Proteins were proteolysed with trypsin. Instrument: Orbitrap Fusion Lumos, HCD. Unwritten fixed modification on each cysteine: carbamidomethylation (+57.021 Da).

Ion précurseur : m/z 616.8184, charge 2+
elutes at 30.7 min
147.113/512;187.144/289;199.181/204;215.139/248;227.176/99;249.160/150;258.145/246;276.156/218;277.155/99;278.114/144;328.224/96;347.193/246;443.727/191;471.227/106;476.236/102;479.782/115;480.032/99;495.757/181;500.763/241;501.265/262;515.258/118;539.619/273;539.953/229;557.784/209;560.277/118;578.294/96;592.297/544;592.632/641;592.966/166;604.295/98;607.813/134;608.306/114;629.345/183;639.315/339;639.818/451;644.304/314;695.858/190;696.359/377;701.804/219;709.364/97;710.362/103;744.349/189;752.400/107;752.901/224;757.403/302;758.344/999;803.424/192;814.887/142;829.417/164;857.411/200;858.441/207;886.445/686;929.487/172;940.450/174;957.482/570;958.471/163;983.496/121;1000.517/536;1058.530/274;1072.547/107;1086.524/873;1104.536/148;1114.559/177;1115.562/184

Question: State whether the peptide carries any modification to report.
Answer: None.

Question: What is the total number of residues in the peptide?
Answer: 10 residues.

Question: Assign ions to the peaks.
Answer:
ion	m/z
b9	1086.524
b7	886.445
b8	957.482
y1	147.113
b6	757.403
a9	1058.530
a2	215.139
y2-H2O	258.145
y3	347.193
y2	276.156
b7^2	443.727
b5	629.345
y8^2	495.757
b8-NH3	940.450
a8	929.487
parent-H2O^2	607.813
y9^2	560.277
parent-NH3^2	608.306
y4	476.236
y5	604.295

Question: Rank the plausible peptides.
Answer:
* IERMVQEAEK (confidence 99%)

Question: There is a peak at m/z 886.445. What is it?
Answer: Assignment for m/z 886.445: b7, i.e. the first 7 residues (IERMVQE), charge 1+.

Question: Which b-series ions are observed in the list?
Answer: b5, b6, b7, b8 and b9.